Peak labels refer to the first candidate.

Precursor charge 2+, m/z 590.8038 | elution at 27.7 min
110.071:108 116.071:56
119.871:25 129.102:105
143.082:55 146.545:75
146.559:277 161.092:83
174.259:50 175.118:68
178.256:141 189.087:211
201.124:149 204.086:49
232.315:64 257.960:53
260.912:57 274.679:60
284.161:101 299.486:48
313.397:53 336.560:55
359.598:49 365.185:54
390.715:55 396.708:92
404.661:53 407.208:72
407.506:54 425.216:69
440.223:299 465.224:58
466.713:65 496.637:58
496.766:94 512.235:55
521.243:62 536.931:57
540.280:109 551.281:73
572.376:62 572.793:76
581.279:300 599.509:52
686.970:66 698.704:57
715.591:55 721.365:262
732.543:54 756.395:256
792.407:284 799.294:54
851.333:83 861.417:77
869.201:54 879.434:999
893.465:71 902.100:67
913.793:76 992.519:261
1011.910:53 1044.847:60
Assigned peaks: 175.118 y1, 407.208 y3, 721.365 y6, 792.407 y7, 396.708 y7++, 879.434 y8, 440.223 y8++, 992.519 y9, 496.766 y9++, 540.280 y10++, 189.087 b2, 861.417 y8-H2O, 284.161 b3-H2O, 756.395 b8-H2O, 161.092 a2, 201.124 int SI
Top candidate: TSISAEGKTMR
How sure: very high, 99%
Modifications: none | Monoisotopic mass: 1179.5918 Da | Error: +1.1 ppm | Intensity explained: 51% | Bond coverage: 7 of 10 | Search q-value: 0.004 | Protein: Nucleoporin NDC1 (NDC1, Q9BTX1) | Protein's organism: Homo sapiens | Order taken from the database: E6-K8, T9-M10

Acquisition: The sample originates from Homo sapiens. Experimental condition: clinical group: acute myeloid leukemia; extract: HLA-bound peptides (immunoprecipitation). Digestion protocol: none (no protease). These are HCD spectra.